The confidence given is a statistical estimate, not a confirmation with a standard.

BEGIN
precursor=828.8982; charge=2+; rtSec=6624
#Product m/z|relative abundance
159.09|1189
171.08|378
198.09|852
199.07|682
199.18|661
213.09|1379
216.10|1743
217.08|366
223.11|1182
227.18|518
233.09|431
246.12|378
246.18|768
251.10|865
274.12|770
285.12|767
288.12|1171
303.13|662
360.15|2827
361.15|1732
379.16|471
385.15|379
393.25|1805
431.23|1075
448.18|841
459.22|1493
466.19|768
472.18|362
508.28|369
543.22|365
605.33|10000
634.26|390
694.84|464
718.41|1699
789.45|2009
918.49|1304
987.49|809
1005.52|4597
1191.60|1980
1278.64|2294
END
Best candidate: YSQSWSEALPDFVK (prob. 99%)
Chemical formula: C77H109N17O24 | Theoretical neutral mass: 1655.7831 Da | Precursor error: -0.8 ppm | Species: Ruegeria pomeroyi | Measured neutral mass: 1655.782 Da
Annotation: imm(W) = 159.09 | internal SQ-H2O = 198.09 | internal SE-H2O = 199.07 | internal PD = 213.09 | internal SQ = 216.10 | internal SE = 217.08 | a2 = 223.11 | b2-H2O = 233.09 | internal SW-CO = 246.12 | y2 = 246.18 | b2 = 251.10 | internal SW = 274.12 | internal SQS-H2O = 285.12 | internal SEA = 288.12 | internal SQS = 303.13 | internal PDF = 360.15 | b3-H2O = 361.15 | b3 = 379.16 | y3 = 393.25 | b4-H2O = 448.18 | internal PDFV = 459.22 | b4 = 466.19 | y4 = 508.28 | y5 = 605.33 | b5-H2O = 634.26 | y12-H2O++ = 694.84 | y6 = 718.41 | y7 = 789.45 | y8 = 918.49 | y9 = 1005.52 | y10 = 1191.60 | y11 = 1278.64

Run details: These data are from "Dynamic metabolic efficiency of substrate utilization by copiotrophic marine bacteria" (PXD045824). Species listed for the study: Alteromonas macleodii and Ruegeria pomeroyi DSS-3. Sample details: strain: DSS-3; material: cells; medium: glucose + acetate. The digesting enzyme was trypsin. Instrument = Orbitrap Fusion.